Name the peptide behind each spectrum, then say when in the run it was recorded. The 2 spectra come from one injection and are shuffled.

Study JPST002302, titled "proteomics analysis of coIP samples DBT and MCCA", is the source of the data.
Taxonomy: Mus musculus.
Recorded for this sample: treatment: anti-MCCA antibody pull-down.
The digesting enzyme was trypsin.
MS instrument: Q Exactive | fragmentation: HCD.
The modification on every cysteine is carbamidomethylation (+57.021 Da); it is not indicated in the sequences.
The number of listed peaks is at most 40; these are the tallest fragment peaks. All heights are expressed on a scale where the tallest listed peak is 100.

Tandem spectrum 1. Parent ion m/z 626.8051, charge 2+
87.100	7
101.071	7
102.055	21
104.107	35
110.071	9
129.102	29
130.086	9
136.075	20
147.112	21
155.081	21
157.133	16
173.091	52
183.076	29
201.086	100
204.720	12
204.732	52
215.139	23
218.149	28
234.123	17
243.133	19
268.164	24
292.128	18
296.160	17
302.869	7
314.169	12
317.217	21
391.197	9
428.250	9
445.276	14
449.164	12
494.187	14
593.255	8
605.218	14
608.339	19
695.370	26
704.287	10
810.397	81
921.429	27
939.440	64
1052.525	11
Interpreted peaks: 201.086 is b2, 810.397 is y7, 939.440 is y8, 173.091 is a2, 183.076 is b2-H2O, 129.102 is y1-H2O, 218.149 is y2, 921.429 is y8-H2O, 695.370 is y6, 215.139 is int IE-CO, 317.217 is y3, 102.055 is a1, 147.112 is y1, 136.075 is imm(Y), 608.339 is y5, 243.133 is int IE, 292.128 is int YQ, 296.160 is b3-H2O, 445.276 is y4, 494.187 is int N(deam)SYQ, 314.169 is b3, 1052.525 is y9, 428.250 is y4-NH3, 130.086 is y1-NH3, 391.197 is int YQV, 101.071 is imm(Q)
Ranking:
* EAIEN(deam)SYQVAK (confidence 99%)
RT (min): 12.0

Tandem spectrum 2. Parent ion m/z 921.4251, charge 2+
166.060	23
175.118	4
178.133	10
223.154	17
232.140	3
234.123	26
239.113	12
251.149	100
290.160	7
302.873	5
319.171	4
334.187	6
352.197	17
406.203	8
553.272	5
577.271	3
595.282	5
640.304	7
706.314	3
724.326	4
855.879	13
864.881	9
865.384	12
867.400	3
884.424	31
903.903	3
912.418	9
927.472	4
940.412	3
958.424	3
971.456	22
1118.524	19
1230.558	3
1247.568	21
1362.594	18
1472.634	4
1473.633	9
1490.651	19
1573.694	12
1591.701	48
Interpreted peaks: 251.149 is b2, 1591.701 is y14, 884.424 is y8, 971.456 is y9, 1247.568 is y11, 1490.651 is y13, 1118.524 is y10, 1362.594 is y12, 223.154 is a2, 352.197 is b3, 855.879 is y15-H2O^2, 865.384 is y15^2+i, 1573.694 is y14-H2O, 239.113 is int HT, 864.881 is y15^2, 1473.633 is y13-NH3, 912.418 is precursor-H2O^2, 406.203 is y4, 640.304 is y6, 334.187 is b3-H2O, 553.272 is y5, 595.282 is b5, 724.326 is b6, 1472.634 is y13-H2O, 175.118 is y1, 319.171 is y3, 577.271 is b5-H2O, 232.140 is y2, 706.314 is b6-H2O, 867.400 is y8-NH3, 958.424 is b8, 940.412 is b8-H2O
Ranking:
* LHTQDQ(deam)FSPFSFSSGR (confidence 99%)
RT (min): 25.3